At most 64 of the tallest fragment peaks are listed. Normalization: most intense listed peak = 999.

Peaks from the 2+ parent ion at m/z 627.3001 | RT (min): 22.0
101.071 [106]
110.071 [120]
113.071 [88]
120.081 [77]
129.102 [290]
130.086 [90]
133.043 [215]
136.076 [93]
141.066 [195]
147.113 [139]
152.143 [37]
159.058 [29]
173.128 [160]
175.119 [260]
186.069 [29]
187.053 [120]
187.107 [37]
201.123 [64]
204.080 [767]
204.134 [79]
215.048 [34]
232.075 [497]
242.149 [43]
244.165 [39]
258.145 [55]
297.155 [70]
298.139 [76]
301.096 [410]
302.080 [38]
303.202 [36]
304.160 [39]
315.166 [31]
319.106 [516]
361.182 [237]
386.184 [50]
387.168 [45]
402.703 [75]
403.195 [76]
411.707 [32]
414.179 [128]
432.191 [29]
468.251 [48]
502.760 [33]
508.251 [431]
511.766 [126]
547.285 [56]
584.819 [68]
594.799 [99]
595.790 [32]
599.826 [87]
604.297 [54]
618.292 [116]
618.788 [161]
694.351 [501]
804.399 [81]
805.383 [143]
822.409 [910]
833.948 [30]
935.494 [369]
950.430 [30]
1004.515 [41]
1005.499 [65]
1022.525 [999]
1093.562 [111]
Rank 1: C[Carbamidomethyl]ASLQK[Carboxymethyl]FGER (prob. 35%); or C[Carbamidomethyl]ASIQK[Carboxymethyl]FGER (prob. 35%); or something else (prob. 30%)
Peaks accounted for, taking the likeliest candidate:
mz,ion
101.071,imm. Q
120.081,imm. F
133.043,a1
173.128,int(SL-CO)
175.119,y1
201.123,int(SL)
204.080,a2
232.075,b2
242.149,int(LQ)
301.096,b3-H2O
304.160,y2
315.166,int(QK[Carboxymethyl])
319.106,b3
361.182,y3
402.703,y6-H2O^2+
403.195,y6-NH3^2+
411.707,y6^2+
414.179,b4-H2O
432.191,b4
468.251,y7^2+
502.760,y8-H2O^2+
508.251,y4
511.766,y8^2+
547.285,y9^2+
618.292,prec-H2O^2+
618.788,prec-NH3^2+
694.351,y5
804.399,y6-H2O
805.383,y6-NH3
822.409,y6
935.494,y7
950.430,b8
1004.515,y8-H2O
1005.499,y8-NH3
1022.525,y8
1093.562,y9

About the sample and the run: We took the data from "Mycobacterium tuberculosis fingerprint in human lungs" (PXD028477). The study covers Homo sapiens and Mycobacterium tuberculosis H37Rv. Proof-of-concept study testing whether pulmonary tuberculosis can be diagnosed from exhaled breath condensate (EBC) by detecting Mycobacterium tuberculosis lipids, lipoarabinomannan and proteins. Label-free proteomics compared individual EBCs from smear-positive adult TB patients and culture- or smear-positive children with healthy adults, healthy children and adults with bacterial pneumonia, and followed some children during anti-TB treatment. Sample details: material: exhaled breath condensate; extract: total protein, trypsin digest. Protease used: trypsin. What were the spectra measured on? Q Exactive HF-X.